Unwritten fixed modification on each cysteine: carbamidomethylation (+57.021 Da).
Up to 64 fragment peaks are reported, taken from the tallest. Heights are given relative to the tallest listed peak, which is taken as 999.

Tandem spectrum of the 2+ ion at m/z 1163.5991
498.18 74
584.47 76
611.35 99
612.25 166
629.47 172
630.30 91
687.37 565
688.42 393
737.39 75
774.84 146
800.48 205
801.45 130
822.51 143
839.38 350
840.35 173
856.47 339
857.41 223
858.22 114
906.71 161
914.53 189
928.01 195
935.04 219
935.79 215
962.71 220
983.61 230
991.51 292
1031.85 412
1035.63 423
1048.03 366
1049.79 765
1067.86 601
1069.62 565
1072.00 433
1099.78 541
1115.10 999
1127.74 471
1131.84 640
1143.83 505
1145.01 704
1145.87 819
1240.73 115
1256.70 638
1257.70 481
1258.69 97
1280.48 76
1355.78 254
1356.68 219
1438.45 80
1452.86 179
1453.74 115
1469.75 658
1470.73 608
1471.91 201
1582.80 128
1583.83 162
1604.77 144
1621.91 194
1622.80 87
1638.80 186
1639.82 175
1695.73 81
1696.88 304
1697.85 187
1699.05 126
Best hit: SLNSNININVNNNNIGQQQVK selected as M+1
Match confidence: 40%
Lower-ranked matches: SLNSNININVNNN[+0.9840]NIGQQQVK [30%]; SLNSNININVNN[+0.9840]NNIGQQQVK [20%]
Either deamidation, or the instrument picked a heavier isotope.
Protein: SWI/SNF chromatin-remodeling complex subunit SWI1 (SWI1, P09547); Protein positions: 573-593
Peaks accounted for under the best match: y6 (687.37); y7 (800.48); y8 (914.53); y11 (1256.70); y12 (1355.78); y13 (1469.75); y14 (1582.80); y15 (1696.88); y17^2+ (962.71); b6 (629.47); b8 (856.47); b10 (1069.62); b15 (1638.80); b16 (1695.73); b5-H2O (498.18); b6-H2O (611.35); b6-NH3 (612.25); b8-NH3 (839.38); b12-NH3 (1280.48); y7 iso1 (801.45); b8-NH3 iso1 (840.35); b8 iso1 (857.41); y11 iso1 (1257.70); y12 iso1 (1356.68); y13 iso1 (1470.73); b15 iso1 (1639.82); y15 iso1 (1697.85)

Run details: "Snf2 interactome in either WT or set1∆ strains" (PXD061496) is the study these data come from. The sample originates from Saccharomyces cerevisiae. The study asks whether the histone H3K4 methyltransferase complex SET1C/COMPASS interacts with and methylates the SWI/SNF remodeler subunit Snf2 in vivo. GFP-tagged Snf2 was affinity-purified with GFP nanobodies from wild-type and set1 deletion yeast strains (three biological replicates each, plus untagged controls), and co-purifying proteins and modifications were identified by LC-MS/MS. The sample: material: Snf2-GFP affinity purification; extract: GFP nanobody pull-down, in-gel trypsin digest. For digestion, trypsin was used. What were the spectra measured on? Orbitrap Fusion. Fragments were measured at unit resolution, so match them within 0.5 m/z.